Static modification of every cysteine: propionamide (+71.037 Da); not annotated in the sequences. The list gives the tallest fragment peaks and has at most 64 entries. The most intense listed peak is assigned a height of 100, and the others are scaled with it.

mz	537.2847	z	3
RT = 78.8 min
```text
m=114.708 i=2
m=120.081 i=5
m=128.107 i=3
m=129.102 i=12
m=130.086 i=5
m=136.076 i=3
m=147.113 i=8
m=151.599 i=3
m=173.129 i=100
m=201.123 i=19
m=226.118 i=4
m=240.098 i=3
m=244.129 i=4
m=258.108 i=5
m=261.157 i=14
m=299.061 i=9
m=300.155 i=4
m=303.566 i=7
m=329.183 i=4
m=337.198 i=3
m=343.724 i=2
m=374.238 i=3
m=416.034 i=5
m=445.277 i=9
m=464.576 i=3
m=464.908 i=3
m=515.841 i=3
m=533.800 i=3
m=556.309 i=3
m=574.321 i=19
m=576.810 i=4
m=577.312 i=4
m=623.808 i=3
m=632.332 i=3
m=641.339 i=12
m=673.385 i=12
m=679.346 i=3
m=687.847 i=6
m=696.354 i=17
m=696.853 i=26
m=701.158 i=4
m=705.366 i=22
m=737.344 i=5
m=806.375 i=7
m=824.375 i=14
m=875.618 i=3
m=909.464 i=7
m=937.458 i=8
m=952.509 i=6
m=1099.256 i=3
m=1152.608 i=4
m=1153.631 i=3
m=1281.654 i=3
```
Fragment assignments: no assignments
Candidate sequences: unknown

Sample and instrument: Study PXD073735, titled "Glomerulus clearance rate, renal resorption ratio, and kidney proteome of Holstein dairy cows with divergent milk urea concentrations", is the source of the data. Source species: Bos taurus. Conditions of this sample: strain: German Holstein; material: kidney cortex and medulla; medium: total mixed ration, 15% crude protein. The enzyme used for digestion was trypsin. Acquisition instrument: Q Exactive HF.